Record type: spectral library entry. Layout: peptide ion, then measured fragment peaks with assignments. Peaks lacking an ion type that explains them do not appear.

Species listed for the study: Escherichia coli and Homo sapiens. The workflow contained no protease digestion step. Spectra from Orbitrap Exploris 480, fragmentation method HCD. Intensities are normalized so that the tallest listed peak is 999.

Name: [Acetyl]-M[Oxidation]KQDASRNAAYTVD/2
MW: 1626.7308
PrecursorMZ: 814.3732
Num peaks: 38
136.076 484 imm Y
173.128 505 internal TV-CO
190.053 999 b1+
201.123 497 internal TV
233.114 503 y2+
247.108 155 internal YT-H2O
254.151 201 b2-CH4SO+
265.119 136 internal YT
382.210 138 b3-CH4SO+
497.231 177 y4+
530.748 202 b9++
534.267 218 y10++
557.757 161 b10-NH3++
561.234 145 b4+
566.266 496 b10++
639.292 135 y6+
647.794 312 b11++
689.315 811 b12-H2O++
698.322 306 b12++
698.818 321 b12++ isotope
719.856 151 y13++
738.850 148 b13-H2O++
782.374 262 precursor-CH4SO++
909.448 130 y8+
989.456 130 b8+
996.474 303 y9+
1060.483 358 b9+
1067.517 765 y10+
1103.526 133 a10+
1131.520 663 b10+
1182.542 591 y11+
1230.591 338 b11-CH4SO+
1266.590 135 a11+
1293.571 221 y12-NH3+
1294.589 593 b11+
1310.596 520 y12+
1395.618 202 b12+
1438.700 254 y13+
Est. probability: 99%

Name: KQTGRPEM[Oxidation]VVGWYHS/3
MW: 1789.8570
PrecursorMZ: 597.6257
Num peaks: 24
110.071 999 imm H
120.081 96 b2-H2O++
136.076 328 imm Y
159.092 190 imm W
225.098 151 y2-H2O+
239.150 75 b2-H2O+
240.134 112 b2-NH3+
243.109 422 y2+
406.172 75 y3+
576.298 75 precursor-CH4SO+++
591.620 56 precursor-H2O+++
591.953 100 precursor-NH3+++
600.312 68 b11++
649.269 81 y5+
693.353 116 b12++
735.865 108 y13-CH4SO++
748.343 63 y6+
767.860 169 y13++
768.361 190 y13++ isotope
774.888 98 b13++
799.895 111 y14-CH4SO++
822.881 52 y14-H2O++
823.375 86 y14-NH3++
831.888 152 y14++
Est. probability: 99%